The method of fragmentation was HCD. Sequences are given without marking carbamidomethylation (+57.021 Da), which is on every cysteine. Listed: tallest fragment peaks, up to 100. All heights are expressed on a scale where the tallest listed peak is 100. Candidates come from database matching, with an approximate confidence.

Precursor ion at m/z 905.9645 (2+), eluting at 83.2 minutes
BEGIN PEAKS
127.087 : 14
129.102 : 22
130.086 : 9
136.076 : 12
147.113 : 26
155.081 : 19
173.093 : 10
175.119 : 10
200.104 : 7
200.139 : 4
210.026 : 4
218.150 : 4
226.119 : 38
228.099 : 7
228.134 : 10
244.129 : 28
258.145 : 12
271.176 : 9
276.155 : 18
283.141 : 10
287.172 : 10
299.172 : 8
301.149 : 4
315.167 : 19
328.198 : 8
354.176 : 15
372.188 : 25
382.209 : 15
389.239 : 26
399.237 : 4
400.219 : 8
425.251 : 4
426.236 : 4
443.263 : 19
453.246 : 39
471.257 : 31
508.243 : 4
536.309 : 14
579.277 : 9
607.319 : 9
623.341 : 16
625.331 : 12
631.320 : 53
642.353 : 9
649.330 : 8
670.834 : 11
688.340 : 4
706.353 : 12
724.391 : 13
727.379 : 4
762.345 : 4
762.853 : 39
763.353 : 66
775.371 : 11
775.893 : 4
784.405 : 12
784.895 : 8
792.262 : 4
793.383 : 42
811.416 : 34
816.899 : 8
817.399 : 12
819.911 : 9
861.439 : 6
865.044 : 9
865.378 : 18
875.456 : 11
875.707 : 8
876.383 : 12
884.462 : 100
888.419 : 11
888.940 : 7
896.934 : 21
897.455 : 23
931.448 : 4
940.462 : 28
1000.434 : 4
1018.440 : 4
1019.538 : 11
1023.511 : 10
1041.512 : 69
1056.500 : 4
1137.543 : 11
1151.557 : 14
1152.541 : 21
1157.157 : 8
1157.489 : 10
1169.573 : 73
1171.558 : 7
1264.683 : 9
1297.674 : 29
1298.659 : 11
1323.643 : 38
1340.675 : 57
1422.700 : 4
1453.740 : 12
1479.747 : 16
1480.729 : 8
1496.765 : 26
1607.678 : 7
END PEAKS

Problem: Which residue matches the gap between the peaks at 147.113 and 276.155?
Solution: They sit 129.042 apart, and that matches glutamate (E) (residue mass 129.043).

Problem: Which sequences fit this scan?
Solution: ATAAGVK(carb)QTESTSFLEK 0.99

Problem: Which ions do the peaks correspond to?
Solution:
- 1169.573: y(10)
- 1041.512: y(9)
- 1340.675: y(11)
- 453.246: b(6)-H2O
- 226.119: b(3)-H2O
- 1323.643: y(11)-NH3
- 811.416: y(7)
- 471.257: b(6)
- 940.462: y(8)
- 244.129: b(3)
- 389.239: y(3)
- 1496.765: y(13)
- 147.113: y(1)
- 372.188: b(5)
- 897.455: parent-NH3++
- 129.102: y(1)-H2O
- 1152.541: y(10)-NH3
- 155.081: b(2)-H2O
- 443.263: a(6)
- 315.167: b(4)
- 276.155: y(2)
- 623.341: y(5)
- 1479.747: y(13)-NH3
- 354.176: b(5)-H2O
- 1151.557: y(10)-H2O
- 536.309: y(4)
- 724.391: y(6)
- 784.405: y(14)++
- 625.331: b(7)-NH3
- 258.145: y(2)-H2O
- 670.834: y(11)++
- 228.134: int(AGV)
- 1023.511: y(9)-H2O
- 173.093: b(2)
- 287.172: a(4)
- 819.911: y(15)++
- 271.176: int(VK(carb))
- 130.086: y(1)-NH3
- 642.353: b(7)
- 299.172: int(AAGV)
- 328.198: int(GVK(carb))
- 200.104: int(AAG)
- 1171.558: b(12)-NH3
- 861.439: y(16)-H2O++
- 399.237: int(VK(carb)Q)
- 301.149: int(TAAG)
- 775.893: y(14)-NH3++
- 1422.700: b(14)

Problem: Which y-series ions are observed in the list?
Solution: y1, y2, y3, y4, y5, y6, y7, y8, y9, y10, y11, y13, y14 and y15.

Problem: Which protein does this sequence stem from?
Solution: Proteasome subunit alpha type-6 (PSMA6, P60900), residues 165 to 181.